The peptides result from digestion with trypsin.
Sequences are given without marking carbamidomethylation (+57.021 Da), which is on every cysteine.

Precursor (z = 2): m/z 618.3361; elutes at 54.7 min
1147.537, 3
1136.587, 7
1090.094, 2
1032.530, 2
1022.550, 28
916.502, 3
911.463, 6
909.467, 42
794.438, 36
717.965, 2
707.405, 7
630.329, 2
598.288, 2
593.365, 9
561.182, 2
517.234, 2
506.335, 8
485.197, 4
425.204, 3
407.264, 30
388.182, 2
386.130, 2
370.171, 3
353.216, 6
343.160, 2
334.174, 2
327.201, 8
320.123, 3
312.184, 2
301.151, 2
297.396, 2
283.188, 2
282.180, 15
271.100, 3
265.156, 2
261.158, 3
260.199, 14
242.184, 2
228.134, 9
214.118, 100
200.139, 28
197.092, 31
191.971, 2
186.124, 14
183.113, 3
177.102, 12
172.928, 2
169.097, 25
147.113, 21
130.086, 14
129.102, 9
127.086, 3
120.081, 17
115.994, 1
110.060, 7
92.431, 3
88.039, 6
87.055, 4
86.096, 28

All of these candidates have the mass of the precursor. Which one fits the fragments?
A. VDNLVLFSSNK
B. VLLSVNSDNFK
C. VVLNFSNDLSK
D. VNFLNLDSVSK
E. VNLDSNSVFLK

Candidate E.

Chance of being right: 99%
Peak assignments: 86.096: immonium L/I, 87.055: immonium N, 88.039: immonium D, 120.081: immonium F, 129.102: y1-H2O, 130.086: y1-NH3, 147.113: y1, 186.124: a2, 197.092: b2-NH3, 200.139: int NL-CO, 214.118: b2, 228.134: int NL, 242.184: y2-H2O, 260.199: y2, 261.158: int FL, 301.151: int NSV, 327.201: b3, 334.174: int SVF, 343.160: int NLD, 388.182: int SNSV, 407.264: y3, 425.204: b4-NH3, 506.335: y4, 593.365: y5, 707.405: y6, 794.438: y7, 909.467: y8, 1022.550: y9, 1136.587: y10